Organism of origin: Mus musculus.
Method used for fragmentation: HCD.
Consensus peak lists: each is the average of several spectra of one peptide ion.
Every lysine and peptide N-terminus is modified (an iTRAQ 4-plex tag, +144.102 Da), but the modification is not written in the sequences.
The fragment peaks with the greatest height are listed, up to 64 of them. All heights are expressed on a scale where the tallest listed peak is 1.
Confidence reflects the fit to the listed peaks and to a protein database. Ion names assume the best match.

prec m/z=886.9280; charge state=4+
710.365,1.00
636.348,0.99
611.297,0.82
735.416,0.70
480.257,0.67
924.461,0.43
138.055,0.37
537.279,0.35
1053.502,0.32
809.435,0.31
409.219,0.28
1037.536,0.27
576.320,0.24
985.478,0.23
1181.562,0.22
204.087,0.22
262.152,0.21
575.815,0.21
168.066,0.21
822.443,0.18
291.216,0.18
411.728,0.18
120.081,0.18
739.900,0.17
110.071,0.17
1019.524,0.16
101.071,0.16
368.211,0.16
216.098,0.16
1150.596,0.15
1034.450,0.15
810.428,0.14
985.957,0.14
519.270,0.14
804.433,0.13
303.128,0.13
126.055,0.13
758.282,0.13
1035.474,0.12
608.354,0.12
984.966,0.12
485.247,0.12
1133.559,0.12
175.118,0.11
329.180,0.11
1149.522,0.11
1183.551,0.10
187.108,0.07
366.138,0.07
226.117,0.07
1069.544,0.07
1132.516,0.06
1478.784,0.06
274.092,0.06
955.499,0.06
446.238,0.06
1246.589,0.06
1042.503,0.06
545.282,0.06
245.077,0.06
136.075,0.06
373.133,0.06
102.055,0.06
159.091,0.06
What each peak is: y(1) +R = 175.118, y(2) +S = 262.152, y(5) +MAF = 611.297, y(6) +V = 710.365, y(7) +V = 809.435, y(8) +D = 924.461, y(9) +E = 1053.502, y(11) +GA = 1181.562, b(2) +TY = 409.219, b(3) +A = 480.257, b(4) +G = 537.279, b(5) +V = 636.348, b(6) +V = 735.416, b(7) +S = 822.443, b(9) +SQ = 1037.536, b(13) = 1478.784, b(22)(2+) = 1246.589, y(18)-H3PO4(2+) = 984.966, b(4)-H2O = 519.270, b(7)-H2O = 804.433, b(9)-H2O = 1019.524, b(17)-H3PO4(2+) = 955.499, b(19)-H3PO4(2+) = 1069.544, a(5) = 608.354, int VS = 187.108, int SQ = 216.098, int PQ = 226.117, int ED = 245.077, int SSQ = 303.128, int SQL = 329.180, int GAED = 373.133, int PQHS[+79.9663]ID = 758.282, Q immonium = 101.071, E immonium = 102.055, H immonium = 110.071, F immonium = 120.081, Y immonium = 136.075, y(7) isotope = 810.428, y(18)-H3PO4(2+) isotope = 985.478
Plausible peptides:
* TYAGVVSSQLSQLPQHS[+79.9663]IDQGAEDVVMAFSR (near certain)
Mods: phosphorylation on S17 | Formula: C147[13C]3H239N41[15N]O53PS | Cleavages seen: 16 of 30 | Species: Mus musculus